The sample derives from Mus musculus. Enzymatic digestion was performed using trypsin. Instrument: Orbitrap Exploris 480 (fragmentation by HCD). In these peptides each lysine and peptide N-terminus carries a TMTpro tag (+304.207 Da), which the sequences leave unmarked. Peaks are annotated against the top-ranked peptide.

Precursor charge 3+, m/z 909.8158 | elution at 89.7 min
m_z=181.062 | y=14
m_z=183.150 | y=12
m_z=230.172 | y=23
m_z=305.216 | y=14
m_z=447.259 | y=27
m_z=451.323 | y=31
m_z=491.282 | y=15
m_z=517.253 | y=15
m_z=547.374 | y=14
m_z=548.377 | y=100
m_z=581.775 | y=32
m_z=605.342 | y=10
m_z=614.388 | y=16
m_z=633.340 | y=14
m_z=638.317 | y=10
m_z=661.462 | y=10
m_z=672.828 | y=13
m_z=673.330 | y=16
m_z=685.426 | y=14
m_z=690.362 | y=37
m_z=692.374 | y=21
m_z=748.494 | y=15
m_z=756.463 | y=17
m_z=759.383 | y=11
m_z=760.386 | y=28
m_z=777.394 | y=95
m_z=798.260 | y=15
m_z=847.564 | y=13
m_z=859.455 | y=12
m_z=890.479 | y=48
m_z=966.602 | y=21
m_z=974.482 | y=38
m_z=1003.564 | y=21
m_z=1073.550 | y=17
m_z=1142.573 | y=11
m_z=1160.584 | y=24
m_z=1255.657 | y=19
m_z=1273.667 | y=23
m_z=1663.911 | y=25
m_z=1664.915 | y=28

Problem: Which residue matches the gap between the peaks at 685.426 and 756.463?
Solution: The gap equals 71.037 and corresponds to alanine (A), which has a residue mass of 71.037.

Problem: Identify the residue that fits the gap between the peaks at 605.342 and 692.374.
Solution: The gap is 87.032, which matches serine (S), residue mass 87.032.

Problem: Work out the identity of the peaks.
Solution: 305.216: cleaved tag, 451.323: y1, 517.253: b6++, 581.775: b7++, 605.342: b2, 614.388: y2, 638.317: b8++, 672.828: b9-H2O++, 673.330: b9-H2O++ iso1, 685.426: y3, 692.374: b3, 756.463: y4, 966.602: y6

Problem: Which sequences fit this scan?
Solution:
1. HYSPEDELSAEAQPIAAYK: 99%

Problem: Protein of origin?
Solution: Uncharacterized protein FLJ45252 homolog (Q6PIU9), residues 290 to 308 (shared; other genes: 1).

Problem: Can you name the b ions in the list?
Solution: b2, b3, b6, b7 and b8.

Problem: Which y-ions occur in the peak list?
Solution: y1, y2, y3, y4 and y6.